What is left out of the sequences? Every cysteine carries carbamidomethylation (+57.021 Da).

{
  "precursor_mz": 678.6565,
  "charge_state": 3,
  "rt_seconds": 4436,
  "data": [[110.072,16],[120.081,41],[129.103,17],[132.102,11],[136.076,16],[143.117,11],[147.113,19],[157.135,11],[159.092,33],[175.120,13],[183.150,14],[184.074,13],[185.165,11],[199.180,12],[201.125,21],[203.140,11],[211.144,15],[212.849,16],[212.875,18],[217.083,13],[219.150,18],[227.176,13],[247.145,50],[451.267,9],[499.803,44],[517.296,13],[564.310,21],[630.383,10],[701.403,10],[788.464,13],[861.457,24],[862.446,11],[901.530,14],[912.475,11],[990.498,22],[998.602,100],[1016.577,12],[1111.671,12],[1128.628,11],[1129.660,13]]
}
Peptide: DEWGSGVEALECALQLEK, fairly high, 90%
Intensity explained: 20% | Backbone bonds with an ion: 5 of 17 | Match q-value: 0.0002 | From protein: Ferritin (fth1a, Q9DDT0) | Measured neutral mass: 2032.948 Da | Order not fixed by the main ion series: D1-L10, C12-A13, Q15-E17
Marked peaks: [(129.103, "y1-H2O+"), (147.113, "y1+"), (159.092, "immonium W"), (217.083, "a2+"), (517.296, "y4+"), (630.383, "y5+"), (861.457, "y7+"), (990.498, "y8+")]

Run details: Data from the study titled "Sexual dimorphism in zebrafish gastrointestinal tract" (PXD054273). The sample was sourced from Danio rerio. Recorded for this sample: material: gastrointestinal tract. Proteins were cut into peptides with trypsin. The fragmentation method was HCD, and the measurements were made on Q Exactive HF.